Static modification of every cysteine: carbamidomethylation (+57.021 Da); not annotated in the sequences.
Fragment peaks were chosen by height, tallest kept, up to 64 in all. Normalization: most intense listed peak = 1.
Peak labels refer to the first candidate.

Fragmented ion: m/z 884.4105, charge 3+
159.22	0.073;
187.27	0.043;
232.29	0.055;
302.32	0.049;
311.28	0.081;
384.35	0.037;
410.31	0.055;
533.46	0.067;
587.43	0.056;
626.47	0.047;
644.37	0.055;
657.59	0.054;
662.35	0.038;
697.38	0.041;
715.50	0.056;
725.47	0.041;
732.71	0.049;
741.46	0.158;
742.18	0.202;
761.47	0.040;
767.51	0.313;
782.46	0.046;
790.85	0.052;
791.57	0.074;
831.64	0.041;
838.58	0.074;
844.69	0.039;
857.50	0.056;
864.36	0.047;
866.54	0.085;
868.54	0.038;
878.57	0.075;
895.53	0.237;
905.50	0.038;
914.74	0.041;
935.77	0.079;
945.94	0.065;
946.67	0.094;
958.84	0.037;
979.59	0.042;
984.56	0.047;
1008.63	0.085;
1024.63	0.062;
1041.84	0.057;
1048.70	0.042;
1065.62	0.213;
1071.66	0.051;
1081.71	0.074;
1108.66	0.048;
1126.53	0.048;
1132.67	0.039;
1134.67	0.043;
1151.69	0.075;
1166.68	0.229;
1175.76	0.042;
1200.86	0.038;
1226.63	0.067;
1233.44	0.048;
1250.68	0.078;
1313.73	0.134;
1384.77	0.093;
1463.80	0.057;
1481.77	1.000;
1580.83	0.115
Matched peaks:
- y2 +GR, 232.29
- y6, 767.51
- y6^2, 384.35
- y7 +A, 838.58
- y8 +G, 895.53
- y9 +L, 1008.63
- y10 +G, 1065.62
- y11 +T, 1166.68
- y12 +F, 1313.73
- y12^2, 657.59
- y13 +A, 1384.77
- y14 +P, 1481.77
- y14^2, 741.46
- y15 +V, 1580.83
- y20^2, 1081.71
- y22^2 +ST, 1175.76
- b2 +SV, 187.27
- b3 +D, 302.32
- b7, 662.35
- b8 +V, 761.47
- b10 +YM[Oxidation], 1071.66
- y14-18, 1463.80
- b7-18, 644.37
Top hit: SVDSTDGVYM[Oxidation]VPAFTGLGAPHWDGR
Probability: 99%
Other possibilities: nothing close
Modifications: oxidation on M10
Mass error: -1.0 ppm
Explained intensity: 57%
Precursor neutral mass: 2650.210 Da
Order taken from the database: S1-V2, S4-T5, D6-G7, Y9-M10, P20-D23, G24-R25

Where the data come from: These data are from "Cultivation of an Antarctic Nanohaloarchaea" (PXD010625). The protease here was trypsin. Instrument: Orbitrap Fusion Lumos. The fragment scans are low resolution (about ±0.5 m/z).